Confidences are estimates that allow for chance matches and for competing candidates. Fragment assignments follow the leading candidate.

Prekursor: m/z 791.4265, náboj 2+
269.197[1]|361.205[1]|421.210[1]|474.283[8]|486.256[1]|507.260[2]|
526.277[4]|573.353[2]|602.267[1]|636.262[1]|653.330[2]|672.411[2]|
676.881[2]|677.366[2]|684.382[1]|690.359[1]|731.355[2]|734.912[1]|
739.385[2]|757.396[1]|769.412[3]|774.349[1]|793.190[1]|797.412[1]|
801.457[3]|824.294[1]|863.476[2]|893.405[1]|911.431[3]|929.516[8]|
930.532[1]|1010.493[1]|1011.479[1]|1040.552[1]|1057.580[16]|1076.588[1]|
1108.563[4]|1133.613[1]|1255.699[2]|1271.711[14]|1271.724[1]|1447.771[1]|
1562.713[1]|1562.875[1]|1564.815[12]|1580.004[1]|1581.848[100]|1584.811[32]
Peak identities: 361.21: y2 | 474.28: y3 | 573.35: y4 | 672.41: y5 | 801.46: y6 | 929.52: y7 | 1057.58: y8 | 1271.71: y9 | 653.33: b4 | 1108.56: b8 | 1040.55: y8-NH3 | 507.26: b3-H2O | 893.41: b6-NH3 | 1581.85: p
Candidates, best first:
#1 YFK(+86.04)QQEVVLWR: fairly confident
Chemical formula: C76H112N18O19; Calculated mass: 1580.8351 Da; Precursor mass error: +2.1 ppm; Protein: Vacuolar protein sorting-associated protein 26B (Vps26b, Q8C0E2); Position in protein: 284-294; Order not shown by the fragments: Y1-F2, W10-R11

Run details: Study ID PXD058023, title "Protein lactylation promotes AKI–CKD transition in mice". The sample was obtained from Mus musculus. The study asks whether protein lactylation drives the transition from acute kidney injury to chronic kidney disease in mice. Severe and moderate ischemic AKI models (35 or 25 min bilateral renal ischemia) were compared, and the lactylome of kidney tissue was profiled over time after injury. Conditions of this sample: material: kidney. The enzyme used for digestion was trypsin. The data come from timsTOF Pro. Where isotope peaks gave a fragment's charge, it was converted to its singly charged m/z.